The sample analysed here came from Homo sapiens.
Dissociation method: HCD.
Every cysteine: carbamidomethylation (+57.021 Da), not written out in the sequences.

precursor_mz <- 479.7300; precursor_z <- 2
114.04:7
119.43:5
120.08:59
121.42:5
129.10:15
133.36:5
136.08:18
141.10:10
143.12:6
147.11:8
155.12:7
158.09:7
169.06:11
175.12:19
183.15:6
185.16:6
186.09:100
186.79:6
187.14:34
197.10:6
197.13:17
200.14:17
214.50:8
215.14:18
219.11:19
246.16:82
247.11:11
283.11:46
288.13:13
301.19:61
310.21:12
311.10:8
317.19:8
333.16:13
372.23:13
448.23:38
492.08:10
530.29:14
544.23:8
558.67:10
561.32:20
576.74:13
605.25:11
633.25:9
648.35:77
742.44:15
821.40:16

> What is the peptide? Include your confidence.
M(+15.99)YSIMAAR (very likely)

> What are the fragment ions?
136.08 = Imm-Y | 158.09 = y1-NH3+ | 175.12 = y1+ | 246.16 = y2+ | 247.11 = b2-CH4SO+ | 283.11 = a2+ | 311.10 = b2+ | 317.19 = y3+ | 448.23 = y4+ | 561.32 = y5+ | 648.35 = y6+